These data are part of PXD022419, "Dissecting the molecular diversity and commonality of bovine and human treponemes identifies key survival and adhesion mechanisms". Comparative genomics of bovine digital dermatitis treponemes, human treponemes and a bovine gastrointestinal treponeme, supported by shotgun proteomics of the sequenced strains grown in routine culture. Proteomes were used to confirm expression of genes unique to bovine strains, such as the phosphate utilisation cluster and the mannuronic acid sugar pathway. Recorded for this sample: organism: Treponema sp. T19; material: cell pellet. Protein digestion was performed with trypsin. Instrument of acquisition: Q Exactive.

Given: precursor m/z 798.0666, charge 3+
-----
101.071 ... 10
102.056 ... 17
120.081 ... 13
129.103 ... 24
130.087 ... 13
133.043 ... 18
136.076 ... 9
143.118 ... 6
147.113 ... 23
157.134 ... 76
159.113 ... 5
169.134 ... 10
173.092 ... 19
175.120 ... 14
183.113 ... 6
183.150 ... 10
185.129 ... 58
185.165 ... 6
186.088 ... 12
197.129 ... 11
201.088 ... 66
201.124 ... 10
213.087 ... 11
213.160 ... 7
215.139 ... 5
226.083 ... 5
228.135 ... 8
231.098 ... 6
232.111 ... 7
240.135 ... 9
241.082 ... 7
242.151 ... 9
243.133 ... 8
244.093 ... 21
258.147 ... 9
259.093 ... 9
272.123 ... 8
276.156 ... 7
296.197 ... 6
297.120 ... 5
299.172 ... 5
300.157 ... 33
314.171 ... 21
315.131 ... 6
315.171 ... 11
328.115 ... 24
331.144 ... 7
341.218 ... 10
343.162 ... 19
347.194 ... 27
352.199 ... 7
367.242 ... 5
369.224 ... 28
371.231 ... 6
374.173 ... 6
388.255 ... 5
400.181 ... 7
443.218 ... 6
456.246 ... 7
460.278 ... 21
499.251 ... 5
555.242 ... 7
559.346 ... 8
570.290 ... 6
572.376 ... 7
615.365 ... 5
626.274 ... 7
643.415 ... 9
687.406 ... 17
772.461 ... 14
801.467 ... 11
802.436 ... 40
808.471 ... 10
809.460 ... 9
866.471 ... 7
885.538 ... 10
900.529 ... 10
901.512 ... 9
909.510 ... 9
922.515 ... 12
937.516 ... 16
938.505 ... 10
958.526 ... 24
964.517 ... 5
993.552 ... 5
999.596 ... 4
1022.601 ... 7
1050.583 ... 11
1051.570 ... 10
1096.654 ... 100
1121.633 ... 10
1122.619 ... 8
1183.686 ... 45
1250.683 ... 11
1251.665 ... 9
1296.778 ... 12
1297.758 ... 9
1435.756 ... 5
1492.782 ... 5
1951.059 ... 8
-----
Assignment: ASM(+15.99)M(+15.99)TITNPDDLNAIEAALQLK
Confidence: 90%
Could also be: none
Modified residues: oxidation on M3 and oxidation on M4
Monoisotopic mass: 2391.1662 Da
Error: +4.9 ppm
Bond coverage: 6 of 21
Stretches of unproven order: A1-A14, A18-L19, Q20-L21
Identified fragments: 101.071 is imm. Q | 102.056 is imm. E | 129.103 is y1-H2O | 130.087 is y1-NH3 | 147.113 is y1 | 371.231 is y3-NH3 | 388.255 is y3 | 572.376 is y5 | 643.415 is y6 | 772.461 is y7 | 885.538 is y8 | 1492.782 is y14-H2O
Probable co-eluting peptide: ALEEPIRQIAENAGVDGAVIAEK/3 at m/z 798.43, with 185.129 is b2 | 276.156 is y2 | 314.171 is b3 | 347.194 is y3 | 460.278 is y4 | 559.346 is y5 | 687.406 is y7 | 802.436 is y8 | 937.516 is b8 | 958.526 is y10 | 1121.633 is b10 | 1435.756 is b13 | 1951.059 is y19